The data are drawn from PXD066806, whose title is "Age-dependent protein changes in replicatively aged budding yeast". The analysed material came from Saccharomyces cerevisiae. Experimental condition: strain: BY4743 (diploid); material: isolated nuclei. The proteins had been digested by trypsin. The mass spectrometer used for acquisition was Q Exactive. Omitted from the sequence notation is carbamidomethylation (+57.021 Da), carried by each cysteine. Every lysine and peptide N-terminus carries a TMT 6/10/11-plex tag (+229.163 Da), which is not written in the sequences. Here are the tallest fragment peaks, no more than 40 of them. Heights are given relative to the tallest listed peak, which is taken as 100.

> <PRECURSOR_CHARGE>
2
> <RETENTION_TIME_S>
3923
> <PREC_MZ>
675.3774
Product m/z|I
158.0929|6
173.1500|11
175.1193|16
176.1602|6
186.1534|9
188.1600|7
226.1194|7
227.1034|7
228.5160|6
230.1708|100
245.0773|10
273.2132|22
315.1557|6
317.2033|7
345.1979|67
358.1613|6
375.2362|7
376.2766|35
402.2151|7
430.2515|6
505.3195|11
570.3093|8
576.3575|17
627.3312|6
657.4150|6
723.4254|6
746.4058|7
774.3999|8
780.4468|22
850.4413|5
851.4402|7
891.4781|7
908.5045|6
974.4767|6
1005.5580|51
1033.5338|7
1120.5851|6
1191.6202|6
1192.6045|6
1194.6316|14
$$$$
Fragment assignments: 226.1194 internal PQ | 230.1708 intact tag | 317.2033 a1 | 345.1979 b1 | 376.2766 y1 | 505.3195 y2 | 570.3093 b3 | 576.3575 y3 | 627.3312 b4 | 723.4254 y4 | 746.4058 a5 | 774.3999 b5 | 780.4468 y5 | 891.4781 y6-NH3 | 908.5045 y6 | 974.4767 b7 | 1005.5580 y7
Sequence: DPQGFAEK 99%
Intensity explained: 66%
Measured neutral mass: 1348.740 Da
Residues whose order the peaks leave open: none